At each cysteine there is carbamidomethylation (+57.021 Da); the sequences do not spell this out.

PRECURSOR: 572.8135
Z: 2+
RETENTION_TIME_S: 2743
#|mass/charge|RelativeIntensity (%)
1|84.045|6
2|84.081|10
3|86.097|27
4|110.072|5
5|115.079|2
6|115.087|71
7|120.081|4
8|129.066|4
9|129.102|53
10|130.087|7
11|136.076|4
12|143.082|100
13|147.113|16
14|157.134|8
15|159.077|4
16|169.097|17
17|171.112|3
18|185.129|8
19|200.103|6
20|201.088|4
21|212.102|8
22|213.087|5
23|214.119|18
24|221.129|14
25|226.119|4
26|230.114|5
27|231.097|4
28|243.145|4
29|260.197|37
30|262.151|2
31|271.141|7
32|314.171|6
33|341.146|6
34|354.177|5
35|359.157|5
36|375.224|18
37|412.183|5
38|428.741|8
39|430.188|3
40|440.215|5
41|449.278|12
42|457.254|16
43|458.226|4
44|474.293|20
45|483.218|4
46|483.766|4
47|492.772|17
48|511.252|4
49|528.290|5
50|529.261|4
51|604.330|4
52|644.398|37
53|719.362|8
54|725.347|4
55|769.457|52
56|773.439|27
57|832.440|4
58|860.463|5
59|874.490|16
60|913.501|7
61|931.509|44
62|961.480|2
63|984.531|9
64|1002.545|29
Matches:
1. AAAGTEAVVDLK [99%]
Modified residues: none
Elemental formula: C49H85N13O18
Calculated monoisotopic mass: 1143.6136 Da
Error: -1.0 ppm
Intensity explained: 78%
Cleavages seen: 9 of 11
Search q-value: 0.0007
Neutral mass: 1143.612 Da
Order not fixed by the main ion series: A7-V8
Fragment assignments: 84.045 = immonium E-H2O; 84.081 = immonium K-NH3; 86.097 = immonium L/I; 115.087 = a2; 129.066 = AG internal; 129.102 = y1-H2O; 130.087 = y1-NH3; 143.082 = b2; 147.113 = y1; 159.077 = GT internal; 171.112 = AV internal; 200.103 = AAG internal; 201.088 = EA internal; 212.102 = AGT-H2O internal; 213.087 = TE-H2O internal; 214.119 = b3; 230.114 = AGT internal; 231.097 = TE internal; 243.145 = a4; 260.197 = y2; 271.141 = b4; 314.171 = VVD internal; 354.177 = b5-H2O; 359.157 = AGTE internal; 375.224 = y3; 428.741 = y8-H2O²⁺; 457.254 = y9-H2O²⁺; 474.293 = y4; 483.218 = b6-H2O; 492.772 = y10-H2O²⁺; 528.290 = y11-H2O²⁺; 644.398 = y6; 773.439 = y7; 874.490 = y8; 913.501 = y9-H2O; 931.509 = y9; 984.531 = y10-H2O; 1002.545 = y10

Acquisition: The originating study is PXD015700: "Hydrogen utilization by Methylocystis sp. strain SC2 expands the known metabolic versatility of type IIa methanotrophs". Organism(s): Methylocystis hydrogenophila. Digested with trypsin. Analysis was carried out on Q Exactive.